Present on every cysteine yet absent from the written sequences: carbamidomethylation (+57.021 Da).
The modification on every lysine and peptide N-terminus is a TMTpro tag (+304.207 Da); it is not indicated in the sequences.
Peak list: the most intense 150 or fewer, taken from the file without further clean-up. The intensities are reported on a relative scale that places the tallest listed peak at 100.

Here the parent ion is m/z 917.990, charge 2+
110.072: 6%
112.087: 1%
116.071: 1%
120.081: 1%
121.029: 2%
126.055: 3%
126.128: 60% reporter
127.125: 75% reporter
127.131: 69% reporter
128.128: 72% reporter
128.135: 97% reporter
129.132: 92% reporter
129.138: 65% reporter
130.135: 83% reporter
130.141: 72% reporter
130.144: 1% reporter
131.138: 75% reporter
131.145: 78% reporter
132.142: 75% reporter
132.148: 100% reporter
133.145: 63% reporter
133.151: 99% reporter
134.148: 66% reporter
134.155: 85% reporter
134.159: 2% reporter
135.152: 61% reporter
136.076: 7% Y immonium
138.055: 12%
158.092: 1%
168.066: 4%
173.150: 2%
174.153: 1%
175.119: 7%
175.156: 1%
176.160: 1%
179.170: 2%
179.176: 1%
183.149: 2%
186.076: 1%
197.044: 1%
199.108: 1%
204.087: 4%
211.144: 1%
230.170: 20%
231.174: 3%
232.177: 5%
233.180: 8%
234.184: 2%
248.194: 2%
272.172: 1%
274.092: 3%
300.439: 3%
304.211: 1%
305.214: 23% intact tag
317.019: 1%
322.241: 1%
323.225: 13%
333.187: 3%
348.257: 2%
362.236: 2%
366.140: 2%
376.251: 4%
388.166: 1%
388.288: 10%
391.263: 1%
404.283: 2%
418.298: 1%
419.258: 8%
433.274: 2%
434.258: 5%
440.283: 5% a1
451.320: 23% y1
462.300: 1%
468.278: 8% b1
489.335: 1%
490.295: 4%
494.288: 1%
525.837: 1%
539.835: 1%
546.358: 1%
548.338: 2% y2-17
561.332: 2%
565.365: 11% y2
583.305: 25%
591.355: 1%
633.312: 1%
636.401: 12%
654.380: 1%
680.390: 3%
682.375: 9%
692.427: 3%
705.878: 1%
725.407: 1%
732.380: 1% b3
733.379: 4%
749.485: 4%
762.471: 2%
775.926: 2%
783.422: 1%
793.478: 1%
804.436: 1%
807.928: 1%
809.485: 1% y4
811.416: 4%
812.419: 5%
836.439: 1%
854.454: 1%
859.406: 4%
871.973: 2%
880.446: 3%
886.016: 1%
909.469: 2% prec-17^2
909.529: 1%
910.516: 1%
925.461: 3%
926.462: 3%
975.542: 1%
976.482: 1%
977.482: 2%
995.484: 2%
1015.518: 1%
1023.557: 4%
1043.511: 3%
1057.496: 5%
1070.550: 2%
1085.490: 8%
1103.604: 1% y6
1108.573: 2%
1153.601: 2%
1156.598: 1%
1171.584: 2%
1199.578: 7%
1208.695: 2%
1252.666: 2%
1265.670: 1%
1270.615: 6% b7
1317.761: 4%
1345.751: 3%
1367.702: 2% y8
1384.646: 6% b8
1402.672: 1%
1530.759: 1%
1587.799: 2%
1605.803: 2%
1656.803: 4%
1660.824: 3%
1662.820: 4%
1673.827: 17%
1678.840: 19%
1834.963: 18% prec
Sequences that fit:
1. YYTYMIMNK: 0.75
Neutral mass: 1833.965 Da

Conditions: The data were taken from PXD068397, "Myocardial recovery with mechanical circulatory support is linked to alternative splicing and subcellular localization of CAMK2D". Organism of origin: Homo sapiens. The digest was prepared with trypsin. Acquisition was done on Q Exactive HF-X. Fragment peaks have been charge-reduced to 1+ wherever their charge could be determined.